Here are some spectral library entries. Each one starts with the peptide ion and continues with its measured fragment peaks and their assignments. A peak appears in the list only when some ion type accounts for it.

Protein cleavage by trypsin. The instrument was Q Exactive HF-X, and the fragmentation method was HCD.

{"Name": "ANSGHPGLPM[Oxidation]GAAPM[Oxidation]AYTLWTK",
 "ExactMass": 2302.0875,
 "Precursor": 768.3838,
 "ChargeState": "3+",
 "data": [[129.104, 6, "y1-H2O"], [147.115, 10, "y1"], [186.090, 5, "b2"], [245.099, 24, "internal PM[Oxidation]"], [248.164, 13, "y2"], [302.119, 8, "internal PM[Oxidation]G"], [316.135, 8, "internal APM[Oxidation]"], [373.158, 6, "internal PM[Oxidation]GA"], [416.213, 6, "b9++"], [434.247, 10, "y3"], [439.209, 5, "a5"], [444.197, 6, "internal PM[Oxidation]GAA"], [467.206, 10, "b5"], [481.225, 7, "b10-NH3++"], [489.732, 6, "b10++"], [509.732, 12, "b11-NH3++"], [518.245, 30, "b11++"], [531.795, 13, "y9-CH4SO++"], [545.252, 17, "b12-NH3++"], [553.763, 23, "b12++"], [563.792, 100, "y9++"], [589.285, 9, "b13++"], [599.314, 10, "y10++"], [648.378, 13, "y5"], [706.369, 8, "a8"], [734.368, 42, "b8"], [785.386, 9, "y14++"], [811.450, 10, "y6"], [882.484, 15, "y7"], [1029.526, 9, "y8"], [1035.482, 5, "b11"], [1062.573, 33, "y9-CH4SO"], [1106.520, 13, "b12"], [1113.561, 12, "b13-CH4SO"], [1126.575, 55, "y9"], [1133.619, 7, "y10-CH4SO"], [1177.559, 30, "b13"], [1197.613, 9, "y10"]]}
Estimated confidence: high